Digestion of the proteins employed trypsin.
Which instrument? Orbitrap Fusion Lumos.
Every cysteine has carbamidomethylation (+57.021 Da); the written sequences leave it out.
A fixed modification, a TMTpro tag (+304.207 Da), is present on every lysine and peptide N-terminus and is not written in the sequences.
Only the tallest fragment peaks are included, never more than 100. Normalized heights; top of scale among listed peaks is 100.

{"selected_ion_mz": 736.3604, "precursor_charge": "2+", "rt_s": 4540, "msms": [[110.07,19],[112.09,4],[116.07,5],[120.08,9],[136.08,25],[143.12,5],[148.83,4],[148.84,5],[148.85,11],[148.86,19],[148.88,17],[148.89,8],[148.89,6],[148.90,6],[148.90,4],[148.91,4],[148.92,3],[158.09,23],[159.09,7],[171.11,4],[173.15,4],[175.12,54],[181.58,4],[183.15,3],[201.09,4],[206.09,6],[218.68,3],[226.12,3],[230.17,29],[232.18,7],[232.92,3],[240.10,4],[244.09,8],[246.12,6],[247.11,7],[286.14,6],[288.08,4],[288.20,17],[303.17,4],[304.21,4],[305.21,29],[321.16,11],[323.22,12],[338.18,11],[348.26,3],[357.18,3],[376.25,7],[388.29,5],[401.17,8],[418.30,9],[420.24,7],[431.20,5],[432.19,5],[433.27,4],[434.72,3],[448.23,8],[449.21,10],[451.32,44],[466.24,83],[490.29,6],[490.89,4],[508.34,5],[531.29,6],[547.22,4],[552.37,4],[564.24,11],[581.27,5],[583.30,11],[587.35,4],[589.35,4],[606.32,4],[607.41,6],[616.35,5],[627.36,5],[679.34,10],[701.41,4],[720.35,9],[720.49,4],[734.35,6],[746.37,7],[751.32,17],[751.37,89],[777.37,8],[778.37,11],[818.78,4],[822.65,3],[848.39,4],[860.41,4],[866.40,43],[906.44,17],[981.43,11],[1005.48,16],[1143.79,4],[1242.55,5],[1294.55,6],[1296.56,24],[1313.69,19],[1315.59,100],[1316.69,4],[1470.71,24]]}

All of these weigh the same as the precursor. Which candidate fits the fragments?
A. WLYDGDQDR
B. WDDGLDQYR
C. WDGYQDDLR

WDDGLDQYR, choice B. Count the b and y ions that match: 2 for A, 9 for B and 5 for C.

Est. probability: 99%
Fragment matches: 112.09: R-NH3 immonium | 136.08: Y immonium | 158.09: y1-NH3 | 159.09: W immonium | 175.12: y1 | 286.14: internal DGL | 288.08: internal DDG | 305.21: tag ion | 321.16: y2-NH3 | 338.18: y2 | 357.18: internal LDQ | 401.17: internal DDGL | 448.23: y3-H2O | 449.21: y3-NH3 | 466.24: y3 | 564.24: y4-NH3 | 581.27: y4 | 606.32: b2 | 734.35: y6-NH3 | 751.37: y6 | 778.37: b4 | 848.39: y7-H2O | 866.40: y7 | 981.43: y8